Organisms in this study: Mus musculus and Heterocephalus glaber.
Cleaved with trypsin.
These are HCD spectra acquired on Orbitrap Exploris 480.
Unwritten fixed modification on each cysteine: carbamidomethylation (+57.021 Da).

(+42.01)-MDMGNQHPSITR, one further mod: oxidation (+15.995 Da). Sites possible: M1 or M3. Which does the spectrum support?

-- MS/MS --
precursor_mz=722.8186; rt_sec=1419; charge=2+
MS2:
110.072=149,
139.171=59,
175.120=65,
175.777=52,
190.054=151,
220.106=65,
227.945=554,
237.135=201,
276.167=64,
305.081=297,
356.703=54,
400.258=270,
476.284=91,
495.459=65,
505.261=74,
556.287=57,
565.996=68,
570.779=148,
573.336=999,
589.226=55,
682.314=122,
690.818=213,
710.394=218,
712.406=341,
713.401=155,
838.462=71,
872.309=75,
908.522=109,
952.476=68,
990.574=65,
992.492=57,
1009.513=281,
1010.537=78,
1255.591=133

Ion evidence (b1 at 190.054, b2 at 305.081 and y10^2 at 570.779) fits M1, not M3. Answer: M1 ((+42.01)-M(+15.99)DMGNQHPSITR).

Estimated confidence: confident
Fragment matches: 110.07 -> immonium H, 175.12 -> y1, 190.05 -> b1, 276.17 -> y2, 305.08 -> b2, 476.28 -> y4, 505.26 -> y9^2, 570.78 -> y10^2, 573.34 -> y5, 690.82 -> precursor-64^2, 710.39 -> y6, 838.46 -> y7, 872.31 -> b7, 992.49 -> y9-17, 1009.51 -> y9, 1255.59 -> y11